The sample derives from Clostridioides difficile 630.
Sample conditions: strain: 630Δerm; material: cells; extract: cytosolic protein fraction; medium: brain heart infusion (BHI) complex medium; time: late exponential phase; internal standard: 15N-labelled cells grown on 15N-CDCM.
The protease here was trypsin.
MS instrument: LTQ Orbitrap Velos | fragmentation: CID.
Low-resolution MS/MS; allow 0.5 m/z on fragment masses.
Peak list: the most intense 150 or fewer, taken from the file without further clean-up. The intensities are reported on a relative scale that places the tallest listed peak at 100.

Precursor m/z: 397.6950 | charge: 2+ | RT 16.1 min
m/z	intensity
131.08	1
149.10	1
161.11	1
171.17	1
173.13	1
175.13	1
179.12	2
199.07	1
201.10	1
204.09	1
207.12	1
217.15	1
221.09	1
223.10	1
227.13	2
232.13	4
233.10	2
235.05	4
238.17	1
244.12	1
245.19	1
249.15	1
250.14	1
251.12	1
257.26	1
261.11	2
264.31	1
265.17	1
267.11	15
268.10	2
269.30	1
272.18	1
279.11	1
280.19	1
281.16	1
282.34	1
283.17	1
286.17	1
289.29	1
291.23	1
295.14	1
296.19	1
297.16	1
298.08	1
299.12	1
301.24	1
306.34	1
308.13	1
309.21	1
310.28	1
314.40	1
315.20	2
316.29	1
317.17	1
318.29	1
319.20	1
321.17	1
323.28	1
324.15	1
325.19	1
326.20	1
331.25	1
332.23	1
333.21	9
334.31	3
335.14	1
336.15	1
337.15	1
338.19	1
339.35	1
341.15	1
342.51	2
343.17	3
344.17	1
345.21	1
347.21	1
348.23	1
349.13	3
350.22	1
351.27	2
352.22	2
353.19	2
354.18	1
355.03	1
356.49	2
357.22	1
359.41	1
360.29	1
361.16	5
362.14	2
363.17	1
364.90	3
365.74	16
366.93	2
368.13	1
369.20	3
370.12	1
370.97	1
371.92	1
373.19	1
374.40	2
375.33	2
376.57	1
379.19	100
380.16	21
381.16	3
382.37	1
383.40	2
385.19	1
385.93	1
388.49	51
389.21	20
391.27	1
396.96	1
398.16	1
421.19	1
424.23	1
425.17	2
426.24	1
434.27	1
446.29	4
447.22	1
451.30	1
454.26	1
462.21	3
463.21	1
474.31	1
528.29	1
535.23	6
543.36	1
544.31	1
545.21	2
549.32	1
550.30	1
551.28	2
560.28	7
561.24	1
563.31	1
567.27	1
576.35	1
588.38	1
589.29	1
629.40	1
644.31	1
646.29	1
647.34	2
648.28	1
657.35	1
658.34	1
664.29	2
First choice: M(+15.99)SNLTGR
Posterior probability: 0.99
Monoisotopic mass: 793.3752 Da | Bond coverage: 5 of 6 | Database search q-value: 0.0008 | Protein: Pyruvate:ferredoxin oxidoreductase (pfo, Q183B6) | Precursor neutral mass: 793.375 Da | Order taken from the database: G6-R7
Peaks accounted for:
232.13  y(2)
235.05  b(2)
333.21  y(3)
349.13  b(3)
350.22  b(3) iso1
388.49  precursor-H2O 2+
446.29  y(4)
447.22  y(4) iso1
462.21  b(4)
463.21  b(4) iso1
535.23  a(5)
545.21  b(5)-H2O
560.28  y(5)
561.24  y(5) iso1
647.34  y(6)
648.28  y(6) iso1